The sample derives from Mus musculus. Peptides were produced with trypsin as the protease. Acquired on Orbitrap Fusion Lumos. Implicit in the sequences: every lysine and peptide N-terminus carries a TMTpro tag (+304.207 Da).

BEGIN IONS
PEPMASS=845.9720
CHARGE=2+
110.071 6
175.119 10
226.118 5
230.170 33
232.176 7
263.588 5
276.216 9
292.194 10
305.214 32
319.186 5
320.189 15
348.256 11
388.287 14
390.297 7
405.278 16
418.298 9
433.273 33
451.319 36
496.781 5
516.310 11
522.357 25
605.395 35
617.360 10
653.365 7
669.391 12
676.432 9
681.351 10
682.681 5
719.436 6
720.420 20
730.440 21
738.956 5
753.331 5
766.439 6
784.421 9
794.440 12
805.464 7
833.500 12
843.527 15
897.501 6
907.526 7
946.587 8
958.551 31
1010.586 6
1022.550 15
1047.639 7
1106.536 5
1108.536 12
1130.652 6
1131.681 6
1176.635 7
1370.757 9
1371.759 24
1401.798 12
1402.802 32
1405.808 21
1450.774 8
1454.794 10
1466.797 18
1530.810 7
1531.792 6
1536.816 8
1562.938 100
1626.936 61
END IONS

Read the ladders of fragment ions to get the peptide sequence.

Precursor neutral mass is 1689.929 Da (m/z 845.9720, charge state 2+).

The y-ion series, read from the C-terminus, with a start of 19.018 (water plus a proton):
y1 451.319: +432.301 = K(+304.21)
y2 522.357: +71.038 = A
y3 669.391: +147.034 = M(+15.99)
y4 784.421: +115.030 = D
y5 897.501: +113.080 = L/I
y6 1010.586: +113.085 = L/I
Remainder from the last y ion to MH+: 680.35 = a gap that this step does not resolve

Reading the b ions from the N-terminus, with a proton (1.007) as the start:
b1 433.273: +432.266 = Q with the terminal +304.21
b3 681.351: +248.078 = tentatively M(+15.99) + T, order unknown
b4 794.440: +113.089 = L/I
b5 907.526: +113.086 = L/I
b6 1022.550: +115.024 = D
MH+ minus water minus the last b ion: 650.38 = a gap that this step does not resolve

What the steps support is Q[248.078 Da]LLDM[Oxidation]AK; they leave the rest open. L = Leu or Ile.

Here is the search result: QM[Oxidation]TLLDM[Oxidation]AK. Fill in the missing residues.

- M[Oxidation]T: calculated 248.083, observed 248.078
The whole peptide comes to 1689.929 Da, against 1689.929 measured.

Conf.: very high, 99%
Fragment matches:
305.214 whole tag
405.278 a1
433.273 b1
451.319 y1
516.310 b2-CH4SO
522.357 y2
605.395 y3-CH4SO
617.360 b3-CH4SO
653.365 a3
669.391 y3
681.351 b3
720.420 y4-CH4SO
730.440 b4-CH4SO
766.439 a4
784.421 y4
794.440 b4
833.500 y5-CH4SO
843.527 b5-CH4SO
897.501 y5
907.526 b5
946.587 y6-CH4SO
958.551 b6-CH4SO
1010.586 y6
1022.550 b6
1047.639 y7-CH4SO